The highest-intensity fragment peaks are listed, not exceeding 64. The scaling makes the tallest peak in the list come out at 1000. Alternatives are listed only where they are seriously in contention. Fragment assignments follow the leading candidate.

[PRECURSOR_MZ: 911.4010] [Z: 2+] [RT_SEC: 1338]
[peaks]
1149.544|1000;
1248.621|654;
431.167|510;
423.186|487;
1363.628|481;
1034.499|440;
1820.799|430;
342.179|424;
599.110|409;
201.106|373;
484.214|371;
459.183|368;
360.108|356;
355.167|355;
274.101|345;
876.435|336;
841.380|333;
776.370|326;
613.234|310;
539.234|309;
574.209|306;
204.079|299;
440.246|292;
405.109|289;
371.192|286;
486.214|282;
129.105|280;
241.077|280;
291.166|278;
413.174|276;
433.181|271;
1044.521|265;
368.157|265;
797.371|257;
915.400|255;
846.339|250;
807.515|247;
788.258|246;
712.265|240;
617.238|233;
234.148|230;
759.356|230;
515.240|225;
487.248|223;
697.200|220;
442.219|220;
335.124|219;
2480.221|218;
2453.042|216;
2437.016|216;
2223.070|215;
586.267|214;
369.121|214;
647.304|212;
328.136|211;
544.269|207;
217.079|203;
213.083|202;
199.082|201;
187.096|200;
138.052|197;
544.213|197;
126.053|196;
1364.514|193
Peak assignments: {"234.148": "y2 +KS", "291.166": "y3 +G", "876.435": "y8", "1034.499": "y10 +GT", "1149.544": "y11 +D", "1248.621": "y12 +V", "1363.628": "y13 +D", "360.108": "b3 +DDE", "459.183": "b4 +V", "574.209": "b5 +D", "759.356": "y7-H2O"}
Best candidate: DDEVDVDGTVEEDLGKS
Est. probability: 99%
PTMs: none; Elemental formula: C73H116N18O36; Precursor error: +4.1 ppm; Explained intensity: 25%; Bonds covered: 8 of 16; Taxon: Homo sapiens; Order taken from the database: D1-E3, G8-T9, V10-L14, K16-S17

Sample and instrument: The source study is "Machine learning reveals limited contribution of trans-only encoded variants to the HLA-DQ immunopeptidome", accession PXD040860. Species sampled: Homo sapiens. Conditions of this sample: run type: fraction series; strain: IHW09031; material: HLA-homozygous B lymphoblastoid cells; medium: RPMI with 15% fetal bovine serum and sodium pyruvate; extract: HLA-DQ-bound peptides (SPVL3 antibody affinity eluate); fraction: RP-HPLC fraction 20. Proteolytic digestion was not part of the sample preparation. Data were collected on TripleTOF 5600.